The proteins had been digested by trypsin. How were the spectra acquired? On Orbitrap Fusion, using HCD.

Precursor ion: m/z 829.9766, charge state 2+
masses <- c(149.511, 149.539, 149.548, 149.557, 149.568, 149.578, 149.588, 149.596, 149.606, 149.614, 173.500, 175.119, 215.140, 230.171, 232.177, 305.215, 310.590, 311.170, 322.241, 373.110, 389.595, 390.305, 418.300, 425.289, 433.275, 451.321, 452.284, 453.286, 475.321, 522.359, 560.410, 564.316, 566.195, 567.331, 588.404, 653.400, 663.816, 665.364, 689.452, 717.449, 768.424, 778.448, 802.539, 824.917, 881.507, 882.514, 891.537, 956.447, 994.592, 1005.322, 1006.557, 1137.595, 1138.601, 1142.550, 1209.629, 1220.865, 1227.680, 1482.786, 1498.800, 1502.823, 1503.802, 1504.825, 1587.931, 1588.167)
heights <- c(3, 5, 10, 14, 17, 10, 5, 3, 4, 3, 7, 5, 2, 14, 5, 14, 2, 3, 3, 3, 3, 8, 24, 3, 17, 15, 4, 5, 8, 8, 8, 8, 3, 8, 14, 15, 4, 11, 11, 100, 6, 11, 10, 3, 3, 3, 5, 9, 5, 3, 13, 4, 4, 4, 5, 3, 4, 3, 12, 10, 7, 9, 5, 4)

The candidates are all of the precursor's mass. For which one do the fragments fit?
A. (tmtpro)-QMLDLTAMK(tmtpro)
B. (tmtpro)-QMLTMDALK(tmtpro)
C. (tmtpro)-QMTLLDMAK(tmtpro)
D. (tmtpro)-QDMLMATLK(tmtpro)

It is C, (tmtpro)-QMTLLDMAK(tmtpro). Matched b and y ions per candidate: 5 for A, 5 for B, 13 for C and 2 for D.

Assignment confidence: 0.99
Peaks accounted for:
- intact tag, 305.215
- b1, 433.275
- y1, 451.321
- y2, 522.359
- b2, 564.316
- y3, 653.400
- b3, 665.364
- y4, 768.424
- b4, 778.448
- y5, 881.507
- y5 iso1, 882.514
- b5, 891.537
- y6, 994.592
- b6, 1006.557
- b7, 1137.595
- b7 iso1, 1138.601